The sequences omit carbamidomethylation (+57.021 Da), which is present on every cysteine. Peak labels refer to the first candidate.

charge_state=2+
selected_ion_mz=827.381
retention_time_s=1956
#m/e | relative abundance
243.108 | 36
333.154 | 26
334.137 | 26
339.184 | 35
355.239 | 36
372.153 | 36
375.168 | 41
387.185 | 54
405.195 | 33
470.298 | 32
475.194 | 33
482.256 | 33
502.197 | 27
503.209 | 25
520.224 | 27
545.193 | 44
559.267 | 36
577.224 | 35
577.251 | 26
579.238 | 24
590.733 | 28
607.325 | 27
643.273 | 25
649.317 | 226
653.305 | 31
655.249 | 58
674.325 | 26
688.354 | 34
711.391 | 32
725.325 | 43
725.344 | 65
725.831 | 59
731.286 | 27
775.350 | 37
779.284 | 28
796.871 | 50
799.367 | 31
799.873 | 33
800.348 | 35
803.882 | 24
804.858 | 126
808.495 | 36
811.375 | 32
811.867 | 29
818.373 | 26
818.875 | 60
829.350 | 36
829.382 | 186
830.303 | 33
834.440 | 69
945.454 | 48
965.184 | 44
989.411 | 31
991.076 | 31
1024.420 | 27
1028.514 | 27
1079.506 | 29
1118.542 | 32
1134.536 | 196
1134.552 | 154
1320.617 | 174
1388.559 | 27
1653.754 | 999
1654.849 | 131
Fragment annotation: 334.137 -> b3 | 387.185 -> y3-H2O | 405.195 -> y3 | 503.209 -> internal PFEE | 520.224 -> b4 | 559.267 -> y10-NH3^2+ | 577.251 -> b5 | 649.317 -> y5 | 725.344 -> y12^2+ | 818.373 -> p-H2O^2+ | 818.875 -> p-NH3^2+ | 834.440 -> y7 | 945.454 -> y8-NH3 | 1134.536 -> y10 | 1320.617 -> y11 | 1653.754 -> p
Putative peptide: GFEWGDQGKPFEEK
Estimated confidence: high
Modifications: none
Elemental formula: C76H104N18O24
Matched intensity: 50%
Cleavages seen: 7 of 13
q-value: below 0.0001
Neutral mass: 1652.747 Da
Residues whose order the peaks leave open: G1-F2, D6-Q7, G8-K9, P10-F11, E12-K14

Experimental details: Sample source (organism): Caulobacter vibrioides NA1000. Sample conditions: strain: NA1000; material: whole cells. The protease here was trypsin. The spectra were recorded on timsTOF Pro.